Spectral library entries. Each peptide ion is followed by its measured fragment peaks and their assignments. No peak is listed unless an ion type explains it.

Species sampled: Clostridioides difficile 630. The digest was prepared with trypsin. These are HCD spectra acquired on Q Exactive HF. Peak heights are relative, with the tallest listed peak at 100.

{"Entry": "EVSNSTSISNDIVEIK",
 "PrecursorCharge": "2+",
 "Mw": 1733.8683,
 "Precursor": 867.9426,
 "productMz": [129.103, 130.086, 147.113, 184.072, 201.124, 202.083, 211.108, 229.118, 260.197, 271.104, 289.114, 298.139, 317.110, 371.230, 389.241, 412.184, 430.193, 488.308, 499.217, 517.225, 601.393, 716.419, 830.457, 917.492, 1030.581, 1117.614, 1218.656, 1305.685],
 "y": [24, 18, 35, 18, 84, 53, 16, 35, 27, 15, 21, 23, 13, 37, 25, 15, 23, 39, 28, 12, 14, 12, 17, 100, 30, 49, 32, 21],
 "ion": ["y1-H2O", "y1-NH3", "y1", "SN-H2O internal", "a2", "SN internal", "b2-H2O", "b2", "y2", "SNS-H2O internal", "SNS internal", "b3-H2O", "SND internal", "y3-H2O", "y3", "b4-H2O", "b4", "y4", "b5-H2O", "b5", "y5", "y6", "y7", "y8", "y9", "y10", "y11", "y12"]}
Reliability: 99%

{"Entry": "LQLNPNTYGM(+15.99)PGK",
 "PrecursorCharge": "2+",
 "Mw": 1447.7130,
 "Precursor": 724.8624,
 "productMz": [101.072, 129.103, 136.076, 147.113, 186.124, 204.134, 225.124, 228.134, 242.150, 301.187, 355.234, 356.194, 490.730, 769.351, 883.395, 916.451, 962.441, 980.456, 1030.491, 1094.485, 1143.575, 1207.577],
 "y": [4, 42, 33, 18, 20, 6, 22, 5, 100, 38, 17, 7, 5, 5, 6, 43, 6, 53, 9, 9, 7, 16],
 "ion": ["immonium Q", "y1-H2O", "immonium Y", "y1", "y2-H2O", "y2", "b2-NH3", "LN internal", "b2", "y3", "b3", "QLN internal", "y9^2+", "y7", "y8", "y9-CH4SO", "y9-H2O", "y9", "y10-CH4SO", "y10", "y11-CH4SO", "y11"]}
Reliability: 99%

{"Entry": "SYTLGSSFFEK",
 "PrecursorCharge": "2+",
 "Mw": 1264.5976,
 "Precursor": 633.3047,
 "productMz": [102.055, 120.081, 129.103, 130.087, 136.076, 143.118, 147.113, 171.113, 187.145, 197.129, 215.139, 223.108, 251.103, 258.145, 276.156, 277.120, 334.141, 352.152, 423.222, 657.327, 744.358, 801.379, 914.468, 1015.512],
 "y": [3, 20, 23, 8, 36, 3, 11, 3, 22, 3, 6, 100, 25, 10, 8, 3, 27, 13, 15, 7, 10, 54, 19, 25],
 "ion": ["immonium E", "immonium F", "y1-H2O", "y1-NH3", "immonium Y", "LG-CO internal", "y1", "LG internal", "TL-CO internal", "TL-H2O internal", "TL internal", "a2", "b2", "y2-H2O", "y2", "FE internal", "b3-H2O", "b3", "y3", "y5", "y6", "y7", "y8", "y9"]}
Reliability: 99%